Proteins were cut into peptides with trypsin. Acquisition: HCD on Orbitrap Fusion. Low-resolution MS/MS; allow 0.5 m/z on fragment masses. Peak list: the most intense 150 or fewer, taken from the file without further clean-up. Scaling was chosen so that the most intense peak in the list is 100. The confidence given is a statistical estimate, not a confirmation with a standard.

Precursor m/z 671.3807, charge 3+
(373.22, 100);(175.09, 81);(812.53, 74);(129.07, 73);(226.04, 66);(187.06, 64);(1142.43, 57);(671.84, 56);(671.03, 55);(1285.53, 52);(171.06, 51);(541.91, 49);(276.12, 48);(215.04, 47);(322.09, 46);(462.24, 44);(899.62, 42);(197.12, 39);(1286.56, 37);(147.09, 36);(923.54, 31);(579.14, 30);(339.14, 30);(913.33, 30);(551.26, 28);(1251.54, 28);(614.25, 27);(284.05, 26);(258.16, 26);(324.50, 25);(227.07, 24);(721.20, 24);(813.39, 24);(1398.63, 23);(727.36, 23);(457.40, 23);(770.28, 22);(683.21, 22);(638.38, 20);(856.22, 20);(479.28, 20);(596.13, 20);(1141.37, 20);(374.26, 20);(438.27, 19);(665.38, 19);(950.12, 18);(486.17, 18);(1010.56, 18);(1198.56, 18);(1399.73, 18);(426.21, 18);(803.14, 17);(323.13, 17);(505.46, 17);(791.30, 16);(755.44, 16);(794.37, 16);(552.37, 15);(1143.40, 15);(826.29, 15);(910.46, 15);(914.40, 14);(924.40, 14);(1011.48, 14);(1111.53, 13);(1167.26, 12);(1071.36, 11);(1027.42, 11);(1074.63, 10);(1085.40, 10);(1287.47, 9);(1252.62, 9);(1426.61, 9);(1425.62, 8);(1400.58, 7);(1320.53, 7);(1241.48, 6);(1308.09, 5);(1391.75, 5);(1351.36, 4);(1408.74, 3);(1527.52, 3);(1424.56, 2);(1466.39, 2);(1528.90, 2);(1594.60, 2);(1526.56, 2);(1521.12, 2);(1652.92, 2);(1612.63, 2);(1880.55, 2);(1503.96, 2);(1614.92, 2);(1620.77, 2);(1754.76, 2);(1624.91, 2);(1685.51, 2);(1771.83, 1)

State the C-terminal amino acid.
Lysine (K)

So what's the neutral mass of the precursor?
2011.120 Da = 3 × (m/z − 1.00728).

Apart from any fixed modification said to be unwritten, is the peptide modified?
No, there is none to report.

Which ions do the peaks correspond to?
y1 +K (147.09) | y2 +E (276.12) | y3 +P (373.22) | y8 (923.54) | y8++ (462.24) | y9 +S (1010.56) | y10 +T (1111.53) | y11 +S (1198.56) | y15++ (812.53) | y15+++ (541.91) | y16++ +S (856.22) | y17++ +S (899.62) | y18++ +T (950.12) | b2 +LT (215.04) | b13 (1285.53) | y1-H2O (129.07) | y2-H2O (258.16) | b2-H2O (197.12) | b3-H2O (284.05) | a2 (187.06) | b5 or y4 (486.17) | b6 or y5 (614.25) | b7 or y6 (727.36) | b14 or y13 (1398.63) | prec-H2O+++ (665.38) | y3 isotope (374.26) | y8 isotope (924.40) | y9 isotope (1011.48) | b13 isotope (1286.56)

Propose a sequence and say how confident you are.
LTSSPQISSTSPVIKIPEK
Certainty: 0.99

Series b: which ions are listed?
b2 and b13.